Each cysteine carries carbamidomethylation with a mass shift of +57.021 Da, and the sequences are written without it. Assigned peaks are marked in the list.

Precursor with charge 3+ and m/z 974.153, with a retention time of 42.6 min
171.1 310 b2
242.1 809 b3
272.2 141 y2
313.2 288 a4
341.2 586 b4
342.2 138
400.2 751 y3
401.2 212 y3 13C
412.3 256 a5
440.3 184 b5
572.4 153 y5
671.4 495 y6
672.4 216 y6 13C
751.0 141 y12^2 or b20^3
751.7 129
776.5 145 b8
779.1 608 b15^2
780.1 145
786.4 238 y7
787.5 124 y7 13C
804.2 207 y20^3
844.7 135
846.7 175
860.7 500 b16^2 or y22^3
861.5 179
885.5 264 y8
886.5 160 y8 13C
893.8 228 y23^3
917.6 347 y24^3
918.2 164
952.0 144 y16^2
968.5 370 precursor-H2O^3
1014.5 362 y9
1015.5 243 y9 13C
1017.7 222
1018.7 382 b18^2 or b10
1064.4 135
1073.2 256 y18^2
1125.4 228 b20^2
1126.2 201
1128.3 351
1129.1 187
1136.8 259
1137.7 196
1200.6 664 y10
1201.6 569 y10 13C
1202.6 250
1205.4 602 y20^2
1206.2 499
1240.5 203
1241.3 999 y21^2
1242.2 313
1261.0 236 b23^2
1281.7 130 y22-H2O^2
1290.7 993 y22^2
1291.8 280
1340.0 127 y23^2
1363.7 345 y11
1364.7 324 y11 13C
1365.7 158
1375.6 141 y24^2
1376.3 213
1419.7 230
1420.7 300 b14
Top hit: AVAVVAHQQ(+0.98)LSEGEHYWEVDVGDKPR (medium) / AVAVVAHQ(+0.98)QLSEGEHYWEVDVGDKPR (very low)
Organism: Homo sapiens | Observed mass: 2919.437 Da

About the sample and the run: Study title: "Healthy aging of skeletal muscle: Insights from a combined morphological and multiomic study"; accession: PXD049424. The sample was sourced from Homo sapiens. Sample conditions: material: skeletal muscle biopsy; clinical group: healthy (no neuromuscular disorder); extract: whole tissue protein lysate, tryptic digest. Digestion was done with trypsin. For these measurements the instrument was Orbitrap Fusion Lumos and fragmentation was done by HCD. Expect fragment mass errors of up to 0.5 m/z.